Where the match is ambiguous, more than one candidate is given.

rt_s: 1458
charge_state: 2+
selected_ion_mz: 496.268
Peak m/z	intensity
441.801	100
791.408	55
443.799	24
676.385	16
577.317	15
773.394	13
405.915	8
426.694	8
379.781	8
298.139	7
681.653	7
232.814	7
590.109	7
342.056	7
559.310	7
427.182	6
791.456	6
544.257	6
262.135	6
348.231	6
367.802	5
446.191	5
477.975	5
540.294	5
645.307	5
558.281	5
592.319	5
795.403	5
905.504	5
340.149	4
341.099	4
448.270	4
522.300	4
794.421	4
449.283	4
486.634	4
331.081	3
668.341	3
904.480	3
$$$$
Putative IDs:
* SIDVETLSK	99%
Elemental formula: C42H74N10O17
Monoisotopic mass: 990.5233 Da
Intensity explained: 33%
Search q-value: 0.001
Protein's organism: Caulobacter vibrioides
Termini: one end was not made by the enzyme
Residues the ladder does not order: L7-K9
Peak annotations:
298.139	b3-H2O
448.270	y4
544.257	b5
559.310	y5-H2O
577.317	y5
645.307	b6
676.385	y6
773.394	y7-H2O
791.408	y7
904.480	y8

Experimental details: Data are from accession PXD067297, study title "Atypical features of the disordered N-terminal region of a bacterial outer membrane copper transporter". Taxonomy: Caulobacter vibrioides NA1000. Sample details: strain: NA1000; medium: PYE. Digestion: trypsin. Tandem mass spectra were obtained on timsTOF Pro.